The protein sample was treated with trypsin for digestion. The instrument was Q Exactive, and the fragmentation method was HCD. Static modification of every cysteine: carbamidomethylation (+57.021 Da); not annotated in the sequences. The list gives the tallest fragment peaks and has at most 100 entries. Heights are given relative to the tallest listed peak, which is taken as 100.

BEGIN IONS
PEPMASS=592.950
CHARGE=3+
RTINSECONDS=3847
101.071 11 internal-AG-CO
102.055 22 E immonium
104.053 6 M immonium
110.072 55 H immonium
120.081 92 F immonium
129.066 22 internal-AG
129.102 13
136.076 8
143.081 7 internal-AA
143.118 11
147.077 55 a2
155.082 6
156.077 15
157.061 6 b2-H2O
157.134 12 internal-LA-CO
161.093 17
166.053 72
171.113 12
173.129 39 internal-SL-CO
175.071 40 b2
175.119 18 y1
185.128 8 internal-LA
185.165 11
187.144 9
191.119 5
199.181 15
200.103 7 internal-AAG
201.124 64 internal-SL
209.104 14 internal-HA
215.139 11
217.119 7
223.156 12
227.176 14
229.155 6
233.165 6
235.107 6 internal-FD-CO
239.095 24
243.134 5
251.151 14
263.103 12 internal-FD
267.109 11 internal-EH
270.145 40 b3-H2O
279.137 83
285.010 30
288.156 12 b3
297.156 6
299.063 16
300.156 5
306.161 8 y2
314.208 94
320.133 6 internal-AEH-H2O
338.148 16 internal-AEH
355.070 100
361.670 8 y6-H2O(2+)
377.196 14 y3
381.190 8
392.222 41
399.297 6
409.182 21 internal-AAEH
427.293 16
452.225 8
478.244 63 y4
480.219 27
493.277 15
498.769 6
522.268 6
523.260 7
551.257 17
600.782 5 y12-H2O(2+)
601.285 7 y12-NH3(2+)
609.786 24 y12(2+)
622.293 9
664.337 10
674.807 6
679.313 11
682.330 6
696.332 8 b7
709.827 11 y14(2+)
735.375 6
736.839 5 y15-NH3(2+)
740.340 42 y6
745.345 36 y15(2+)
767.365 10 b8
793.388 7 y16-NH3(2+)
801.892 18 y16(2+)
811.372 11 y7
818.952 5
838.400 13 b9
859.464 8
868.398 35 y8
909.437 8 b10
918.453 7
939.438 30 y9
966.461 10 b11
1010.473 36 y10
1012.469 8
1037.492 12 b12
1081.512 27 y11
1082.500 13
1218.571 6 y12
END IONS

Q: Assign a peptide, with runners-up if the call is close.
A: SSLAAEHAAAGAFDTAMR
Match confidence: very strong